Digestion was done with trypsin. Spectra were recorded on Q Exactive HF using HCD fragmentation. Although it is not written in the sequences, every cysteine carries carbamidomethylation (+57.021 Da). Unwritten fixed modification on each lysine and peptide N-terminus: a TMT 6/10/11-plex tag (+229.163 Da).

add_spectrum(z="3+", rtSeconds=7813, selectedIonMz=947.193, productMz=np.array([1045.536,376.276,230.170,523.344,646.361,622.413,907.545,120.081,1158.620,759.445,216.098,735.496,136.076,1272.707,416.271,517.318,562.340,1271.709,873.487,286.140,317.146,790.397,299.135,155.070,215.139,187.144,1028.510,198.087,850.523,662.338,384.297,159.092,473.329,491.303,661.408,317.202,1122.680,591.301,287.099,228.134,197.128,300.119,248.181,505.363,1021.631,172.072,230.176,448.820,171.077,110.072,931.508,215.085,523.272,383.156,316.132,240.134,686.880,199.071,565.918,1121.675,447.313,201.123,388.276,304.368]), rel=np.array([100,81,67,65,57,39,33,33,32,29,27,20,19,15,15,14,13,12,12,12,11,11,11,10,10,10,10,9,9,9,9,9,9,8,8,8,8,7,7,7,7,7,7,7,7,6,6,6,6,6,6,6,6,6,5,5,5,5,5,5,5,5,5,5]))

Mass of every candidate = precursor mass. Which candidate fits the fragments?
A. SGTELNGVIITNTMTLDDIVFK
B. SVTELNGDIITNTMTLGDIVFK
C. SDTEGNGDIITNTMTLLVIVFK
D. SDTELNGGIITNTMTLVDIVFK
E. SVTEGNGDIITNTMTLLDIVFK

Choice B (SVTELNGDIITNTMTLGDIVFK). b and y ion matches: 6 for A, 16 for B, 5 for C, 6 for D and 9 for E.

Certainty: secure, 99%
Annotation:
  376.276 y1
  523.344 y2
  622.413 y3
  735.496 y4
  850.523 y5
  907.545 y6
  1121.675 y8
  317.202 b1
  416.271 b2
  517.318 b3
  646.361 b4
  759.445 b5
  873.487 b6
  1045.536 b8
  1158.620 b9
  1271.709 b10
  1028.510 b8-NH3
  388.276 a2
  172.072 NG internal
  187.144 IT-CO internal
  197.128 IT-H2O internal
  198.087 TN-H2O internal
  201.123 VT internal
  215.139 IT internal
  216.098 TN internal
  228.134 LN internal
  286.140 GDI internal
  287.099 NGD internal
  299.135 TNT-H2O internal
  317.146 TNT internal
  120.081 immonium F
  230.170 whole tag
  1272.707 b10 isotope